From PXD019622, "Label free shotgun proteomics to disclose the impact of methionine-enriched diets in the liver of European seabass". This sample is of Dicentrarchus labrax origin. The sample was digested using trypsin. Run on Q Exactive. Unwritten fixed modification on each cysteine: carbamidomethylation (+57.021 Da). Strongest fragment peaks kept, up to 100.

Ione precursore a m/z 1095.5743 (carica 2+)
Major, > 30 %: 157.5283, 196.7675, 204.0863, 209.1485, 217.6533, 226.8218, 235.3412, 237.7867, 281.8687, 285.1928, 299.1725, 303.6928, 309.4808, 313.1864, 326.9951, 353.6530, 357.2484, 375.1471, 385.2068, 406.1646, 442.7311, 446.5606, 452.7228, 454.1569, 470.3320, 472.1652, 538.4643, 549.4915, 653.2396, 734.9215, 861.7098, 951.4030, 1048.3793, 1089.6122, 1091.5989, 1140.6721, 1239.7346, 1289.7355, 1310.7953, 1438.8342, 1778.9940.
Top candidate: SADTDYVQAVSNWLAVLLPK (90%)
Modifications: none
Calculated mass: 2189.1368 Da
Explained intensity: 27%
Backbone bonds with an ion: 7 of 19
Taxon: Dicentrarchus labrax
Order not shown by the fragments: S1-T4, D5-Y6, Q8-A9, S11-V16, L18-K20
Ion assignments: 299.17 int VQA | 357.25 y3 | 375.15 b4 | 470.33 y4 | 472.17 b5-H2O | 653.24 b6 | 951.40 b9 | 1140.67 y10 | 1239.73 y11 | 1438.83 y13